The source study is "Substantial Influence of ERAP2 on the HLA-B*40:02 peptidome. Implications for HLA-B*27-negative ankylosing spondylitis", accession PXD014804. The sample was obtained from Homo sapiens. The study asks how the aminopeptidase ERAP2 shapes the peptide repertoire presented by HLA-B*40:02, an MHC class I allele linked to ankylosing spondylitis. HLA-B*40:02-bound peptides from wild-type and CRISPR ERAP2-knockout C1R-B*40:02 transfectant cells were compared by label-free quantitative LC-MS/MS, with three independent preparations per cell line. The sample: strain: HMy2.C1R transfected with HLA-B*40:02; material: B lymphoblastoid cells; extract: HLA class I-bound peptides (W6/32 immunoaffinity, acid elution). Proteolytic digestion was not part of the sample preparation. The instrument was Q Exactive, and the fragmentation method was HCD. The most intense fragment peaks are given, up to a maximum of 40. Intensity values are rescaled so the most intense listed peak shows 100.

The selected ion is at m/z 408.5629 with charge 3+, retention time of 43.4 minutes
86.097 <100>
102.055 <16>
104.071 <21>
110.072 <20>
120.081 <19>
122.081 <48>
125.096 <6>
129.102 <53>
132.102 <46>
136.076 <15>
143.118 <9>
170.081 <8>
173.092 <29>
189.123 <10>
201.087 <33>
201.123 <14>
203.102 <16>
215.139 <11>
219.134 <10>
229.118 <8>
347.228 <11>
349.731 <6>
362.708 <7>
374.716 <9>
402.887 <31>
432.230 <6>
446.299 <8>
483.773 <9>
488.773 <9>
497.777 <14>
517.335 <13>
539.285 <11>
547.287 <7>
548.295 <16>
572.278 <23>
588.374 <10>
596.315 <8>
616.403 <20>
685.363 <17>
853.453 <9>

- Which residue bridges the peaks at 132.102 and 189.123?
  Gap 57.021: glycine (G), residue mass 57.021.

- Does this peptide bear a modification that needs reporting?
  No, there is none to report.

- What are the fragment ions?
    86.097 Imm-L/I
  132.102 y1
  402.887 precursor-NH3^3
  110.072 Imm-H
  548.295 y9^2
  102.055 Imm-E
  539.285 y9-H2O^2
  189.123 y2
  483.773 y8^2
  853.453 y7
  362.708 y6^2

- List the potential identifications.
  {"KEIEERLHGL": "99%"}

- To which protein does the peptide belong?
  Phospholipase DDHD1 (DDHD1, Q8NEL9), residues 591 to 600.

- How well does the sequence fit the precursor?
  The computed m/z is 408.5629; the error is therefore -0.1 ppm.

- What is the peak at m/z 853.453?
  m/z 853.453: y7, the last 7 residues (EERLHGL), charge 1+.

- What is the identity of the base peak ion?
  m/z 86.097 is labelled Imm-L/I, which refers to the immonium ion of leucine or isoleucine.